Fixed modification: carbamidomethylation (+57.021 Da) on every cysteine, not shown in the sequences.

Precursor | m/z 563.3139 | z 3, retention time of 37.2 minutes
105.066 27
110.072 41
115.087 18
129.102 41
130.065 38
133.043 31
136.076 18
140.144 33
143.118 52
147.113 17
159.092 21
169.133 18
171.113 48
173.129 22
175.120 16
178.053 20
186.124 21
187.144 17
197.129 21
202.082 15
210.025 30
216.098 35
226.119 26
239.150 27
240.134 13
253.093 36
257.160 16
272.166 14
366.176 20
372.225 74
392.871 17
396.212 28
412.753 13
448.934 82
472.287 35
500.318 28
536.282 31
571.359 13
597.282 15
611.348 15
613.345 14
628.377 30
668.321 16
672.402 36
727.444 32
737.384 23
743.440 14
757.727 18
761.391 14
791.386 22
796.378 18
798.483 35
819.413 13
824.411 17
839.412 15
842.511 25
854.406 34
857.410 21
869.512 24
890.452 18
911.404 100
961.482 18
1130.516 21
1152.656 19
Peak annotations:
147.113  y(1)
372.225  y(3)
500.318  y(4)
628.377  y(5)
727.444  y(6)
798.483  y(7)
869.512  y(8)
1152.656  y(10)
171.113  b(2)
536.282  b(5)
819.413  b(7)
890.452  b(8)
961.482  b(9)
129.102  y(1)-H2O
257.160  y(2)-H2O
611.348  y(5)-NH3
143.118  a(2)
366.176  IHD internal
110.072  Imm-H
159.092  Imm-W
Potential peptides:
  VAIHDPWAAVQKPQK: 99%
Calculated mass: 1686.9206 Da | Precursor mass error: -0.4 ppm | Share of listed intensity explained: 35%

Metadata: Digestion protease: trypsin. Instrument used: Q Exactive. Fragmentation used: HCD.